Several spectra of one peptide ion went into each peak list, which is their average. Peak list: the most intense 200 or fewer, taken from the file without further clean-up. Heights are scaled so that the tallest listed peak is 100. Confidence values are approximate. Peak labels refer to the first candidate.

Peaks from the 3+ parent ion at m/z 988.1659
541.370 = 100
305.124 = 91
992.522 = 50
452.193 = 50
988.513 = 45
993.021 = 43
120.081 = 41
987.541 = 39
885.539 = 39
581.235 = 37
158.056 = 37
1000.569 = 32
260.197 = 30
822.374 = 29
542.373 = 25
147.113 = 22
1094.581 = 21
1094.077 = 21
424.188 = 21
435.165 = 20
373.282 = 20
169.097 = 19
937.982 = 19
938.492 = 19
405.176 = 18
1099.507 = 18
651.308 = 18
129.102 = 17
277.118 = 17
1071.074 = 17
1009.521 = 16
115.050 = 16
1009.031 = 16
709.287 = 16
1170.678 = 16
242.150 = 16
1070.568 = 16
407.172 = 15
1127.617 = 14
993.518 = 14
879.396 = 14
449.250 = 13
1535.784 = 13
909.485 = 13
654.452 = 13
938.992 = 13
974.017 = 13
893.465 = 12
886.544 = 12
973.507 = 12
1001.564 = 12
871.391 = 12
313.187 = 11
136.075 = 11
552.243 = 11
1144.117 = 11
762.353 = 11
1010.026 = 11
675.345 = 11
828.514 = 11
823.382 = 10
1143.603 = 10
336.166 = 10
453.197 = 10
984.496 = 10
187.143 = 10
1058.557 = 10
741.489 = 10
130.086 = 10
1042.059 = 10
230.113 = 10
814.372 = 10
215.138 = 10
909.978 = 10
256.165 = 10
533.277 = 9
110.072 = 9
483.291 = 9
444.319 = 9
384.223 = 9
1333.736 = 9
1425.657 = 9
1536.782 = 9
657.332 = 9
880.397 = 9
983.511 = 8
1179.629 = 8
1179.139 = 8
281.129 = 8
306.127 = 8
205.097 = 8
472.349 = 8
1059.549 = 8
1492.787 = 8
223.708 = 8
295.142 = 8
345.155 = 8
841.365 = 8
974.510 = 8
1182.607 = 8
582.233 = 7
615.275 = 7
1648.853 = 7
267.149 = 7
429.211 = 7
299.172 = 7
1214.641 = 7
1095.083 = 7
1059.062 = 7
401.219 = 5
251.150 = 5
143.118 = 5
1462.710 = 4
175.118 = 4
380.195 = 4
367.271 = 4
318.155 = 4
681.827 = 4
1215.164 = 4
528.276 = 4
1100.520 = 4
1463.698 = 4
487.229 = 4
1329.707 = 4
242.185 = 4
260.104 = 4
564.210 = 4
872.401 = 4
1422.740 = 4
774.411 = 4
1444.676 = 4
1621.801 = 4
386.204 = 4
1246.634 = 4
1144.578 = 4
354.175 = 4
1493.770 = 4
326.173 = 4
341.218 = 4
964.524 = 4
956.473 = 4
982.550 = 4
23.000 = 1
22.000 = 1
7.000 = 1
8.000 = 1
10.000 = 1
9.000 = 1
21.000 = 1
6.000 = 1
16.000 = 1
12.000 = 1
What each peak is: 110.07 immonium H, 120.08 immonium F, 129.10 y1-18, 130.09 y1-17, 136.08 immonium Y, 147.11 y1, 187.14 y3^2+, 242.19 y2-18, 260.20 y2, 299.17 int(QLG), 318.16 int(PTH-18), 336.17 int(PTH), 373.28 y3, 444.32 y4, 449.25 int(PTHL), 541.37 y5, 542.37 y5 isotope, 564.21 b4-18, 651.31 int(PTHLSD), 654.45 y6, 741.49 y7, 828.51 y8, 885.54 y9, 886.54 y9 isotope, 893.47 y17^2+, 982.55 y10-18, 992.52 y19^2+, 993.02 y19^2+ isotope, 993.52 y19^2+ 2nd isotope, 1000.57 y10, 1001.56 y10 isotope, 1042.06 y20^2+, 1070.57 y21^2+, 1071.07 y21^2+ isotope, 1170.68 y12, 1182.61 y23-17^2+, 1333.74 y13, 1535.78 y15, 1536.78 y15 isotope, 1648.85 y16
Ranking:
  NFFE(co2)QLGVPTHLSDYGLDGSSIPALLK (very high)
Theoretical neutral mass: 2961.4760 Da

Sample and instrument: Sample species: Escherichia coli. The fragmentation method was HCD.